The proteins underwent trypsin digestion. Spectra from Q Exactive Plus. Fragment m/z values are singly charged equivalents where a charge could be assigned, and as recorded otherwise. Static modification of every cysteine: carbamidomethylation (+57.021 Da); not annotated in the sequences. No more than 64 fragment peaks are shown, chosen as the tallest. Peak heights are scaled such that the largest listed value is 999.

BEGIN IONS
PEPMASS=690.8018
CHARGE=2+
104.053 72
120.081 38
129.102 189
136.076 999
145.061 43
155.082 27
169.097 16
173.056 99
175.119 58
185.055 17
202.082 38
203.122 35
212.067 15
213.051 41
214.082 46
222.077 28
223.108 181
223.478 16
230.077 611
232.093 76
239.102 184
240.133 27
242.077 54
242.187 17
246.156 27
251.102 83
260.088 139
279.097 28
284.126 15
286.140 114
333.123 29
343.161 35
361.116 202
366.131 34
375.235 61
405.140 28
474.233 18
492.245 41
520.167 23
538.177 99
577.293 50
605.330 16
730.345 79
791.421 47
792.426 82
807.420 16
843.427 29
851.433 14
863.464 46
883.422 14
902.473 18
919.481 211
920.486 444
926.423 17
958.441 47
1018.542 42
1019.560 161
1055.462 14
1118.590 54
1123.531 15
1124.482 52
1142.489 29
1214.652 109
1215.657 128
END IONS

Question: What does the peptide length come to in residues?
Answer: Residues: 12.

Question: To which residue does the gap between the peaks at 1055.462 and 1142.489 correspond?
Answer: Between the peaks lies a gap of 87.027, matching serine (S), for which the residue mass is 87.032.

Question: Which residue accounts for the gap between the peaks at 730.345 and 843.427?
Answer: It works out to 113.082, which fits leucine or isoleucine (L/I) (residue mass 113.084).

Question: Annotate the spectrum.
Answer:
  239.102 y2 +YG
  730.345 y6
  843.427 y7 +I
  958.441 y8 +D
  173.056 b2 +DG
  260.088 b3 +S
  538.177 b5 +YD
  926.423 b8 +IKF
  1055.462 b9 +E
  1142.489 b10 +S
  242.077 b3-H2O
  405.140 b4-H2O
  520.167 b5-H2O
  1124.482 b10-H2O
  145.061 a2
  232.093 a3
  366.131 int(SYD)
  492.245 int(KFES)
  120.081 immonium F
  136.076 immonium Y

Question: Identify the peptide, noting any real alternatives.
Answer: DGSYDIKFESYG
Estimated confidence: 99%

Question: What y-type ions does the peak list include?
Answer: y2, y6, y7 and y8.

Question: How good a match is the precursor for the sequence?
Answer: The computed m/z is 690.8013; the error is therefore +0.7 ppm.

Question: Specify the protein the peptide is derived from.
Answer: Putative FAD/NAD(P)-binding oxidoreductase (NVIE_007970, A0A060HP89), residues 269 to 280.